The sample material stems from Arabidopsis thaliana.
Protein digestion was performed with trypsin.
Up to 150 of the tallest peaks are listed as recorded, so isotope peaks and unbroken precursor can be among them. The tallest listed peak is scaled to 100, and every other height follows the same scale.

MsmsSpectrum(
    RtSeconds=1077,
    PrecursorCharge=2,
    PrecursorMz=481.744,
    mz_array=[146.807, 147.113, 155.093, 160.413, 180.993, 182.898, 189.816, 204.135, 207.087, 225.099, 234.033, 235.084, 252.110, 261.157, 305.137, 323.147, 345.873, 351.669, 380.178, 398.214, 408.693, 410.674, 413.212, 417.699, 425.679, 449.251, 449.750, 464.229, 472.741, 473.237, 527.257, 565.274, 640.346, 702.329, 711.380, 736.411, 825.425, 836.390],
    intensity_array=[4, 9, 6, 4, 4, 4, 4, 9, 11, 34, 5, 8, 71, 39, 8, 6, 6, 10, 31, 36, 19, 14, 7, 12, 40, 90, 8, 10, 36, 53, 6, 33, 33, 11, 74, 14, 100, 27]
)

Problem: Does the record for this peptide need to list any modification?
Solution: None.

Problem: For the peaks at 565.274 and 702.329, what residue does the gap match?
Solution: A residue mass of 137.059, that of histidine (H), matches the observed gap of 137.055.

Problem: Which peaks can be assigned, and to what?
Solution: 147.113 [y(1)], 204.135 [y(2)], 235.084 [b(2)-NH3], 252.110 [b(2)], 261.157 [y(3)], 305.137 [b(3)-H2O], 323.147 [b(3)], 351.669 [b(6)++], 380.178 [b(7)++], 398.214 [y(4)], 408.693 [b(8)++], 413.212 [y(8)++], 472.741 [parent-H2O++], 473.237 [parent-NH3++], 527.257 [y(5)], 565.274 [b(5)], 640.346 [y(6)], 702.329 [b(6)], 711.380 [y(7)], 825.425 [y(8)]

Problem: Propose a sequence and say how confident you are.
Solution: HNAIEHGGK, probability 99%

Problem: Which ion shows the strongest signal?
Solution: Peak at m/z 825.425, assigned y(8): the last 8 residues (NAIEHGGK), charge 1+.

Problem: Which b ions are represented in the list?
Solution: b2, b3, b5, b6, b7 and b8.

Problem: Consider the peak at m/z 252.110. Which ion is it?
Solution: The signal at m/z 252.110 corresponds to b(2), namely the first 2 residues (HN), charge 1+.

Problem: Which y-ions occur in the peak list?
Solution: y1, y2, y3, y4, y5, y6, y7 and y8.